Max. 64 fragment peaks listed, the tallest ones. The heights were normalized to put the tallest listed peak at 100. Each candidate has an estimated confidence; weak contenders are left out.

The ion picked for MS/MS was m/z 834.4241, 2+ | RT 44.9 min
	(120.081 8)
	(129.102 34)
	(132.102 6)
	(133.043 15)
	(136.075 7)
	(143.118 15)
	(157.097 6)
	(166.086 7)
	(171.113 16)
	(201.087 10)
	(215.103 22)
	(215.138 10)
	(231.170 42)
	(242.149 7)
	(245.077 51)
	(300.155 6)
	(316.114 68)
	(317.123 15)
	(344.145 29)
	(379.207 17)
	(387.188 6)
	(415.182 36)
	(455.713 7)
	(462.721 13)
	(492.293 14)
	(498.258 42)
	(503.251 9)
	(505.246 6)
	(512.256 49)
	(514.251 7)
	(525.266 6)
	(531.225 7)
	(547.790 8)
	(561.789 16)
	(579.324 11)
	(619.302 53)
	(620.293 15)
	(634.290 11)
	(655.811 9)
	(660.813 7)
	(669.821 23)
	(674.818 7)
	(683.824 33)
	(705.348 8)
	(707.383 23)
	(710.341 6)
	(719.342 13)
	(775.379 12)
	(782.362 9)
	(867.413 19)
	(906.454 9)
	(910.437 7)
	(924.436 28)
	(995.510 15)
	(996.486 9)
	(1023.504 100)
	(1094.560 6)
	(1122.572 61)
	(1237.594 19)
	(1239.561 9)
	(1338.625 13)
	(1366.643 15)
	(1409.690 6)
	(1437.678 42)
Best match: LQHLSGAC[+57.0215]GVVDEAVL (near certain)
Calculated monoisotopic mass: 1666.8349 Da | Intensity explained: 77% | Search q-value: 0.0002 | Protein: ER membrane protein complex subunit 1 (EMC1, Q8N766) | Protein positions: 220-235 | Precursor neutral mass: 1666.834 Da
Peak assignments:
	(120.081 8) ?
	(129.102 34) internal GV-CO
	(132.102 6) y_1
	(133.043 15) imm C(cam)
	(136.075 7) ?
	(143.118 15) internal AV-CO
	(157.097 6) internal GV
	(166.086 7) ?
	(171.113 16) internal AV
	(201.087 10) internal EA
	(215.103 22) internal VD
	(215.138 10) ?
	(231.170 42) y_2
	(242.149 7) b_2
	(245.077 51) internal DE
	(300.155 6) internal EAV
	(316.114 68) internal DEA
	(317.123 15) ?
	(344.145 29) internal VDE
	(379.207 17) b_3
	(387.188 6) ?
	(415.182 36) internal VDEA
	(455.713 7) ?
	(462.721 13) b_9^2
	(492.293 14) b_4
	(498.258 42) ?
	(503.251 9) b_10-H2O^2
	(505.246 6) ?
	(512.256 49) b_10^2
	(514.251 7) ?
	(525.266 6) ?
	(531.225 7) ?
	(547.790 8) ?
	(561.789 16) b_11^2
	(579.324 11) b_5
	(619.302 53) b_12^2
	(620.293 15) ?
	(634.290 11) ?
	(655.811 9) ?
	(660.813 7) ?
	(669.821 23) ?
	(674.818 7) b_13-H2O^2
	(683.824 33) b_13^2
	(705.348 8) ?
	(707.383 23) b_7
	(710.341 6) b_14-H2O^2
	(719.342 13) b_14^2
	(775.379 12) ?
	(782.362 9) ?
	(867.413 19) b_8
	(906.454 9) ?
	(910.437 7) ?
	(924.436 28) b_9
	(995.510 15) a_10
	(996.486 9) ?
	(1023.504 100) b_10
	(1094.560 6) ?
	(1122.572 61) b_11
	(1237.594 19) b_12
	(1239.561 9) ?
	(1338.625 13) ?
	(1366.643 15) b_13
	(1409.690 6) a_14
	(1437.678 42) b_14

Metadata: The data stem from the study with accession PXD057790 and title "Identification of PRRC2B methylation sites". This one is from Homo sapiens. Anti-HA immunoprecipitation from HEK 293T cells; S-trap digestion with chymotrypsin, reduction and alkylation, Oasis HLB cleanup; nanoAcquity nanoLC on Q Exactive Plus, DDA Top10; Proteome Discoverer search for arginine methylation. The sample: strain: HEK 293T; extract: chymotrypsin digest. enzyme=chymotrypsin. The method of fragmentation was HCD.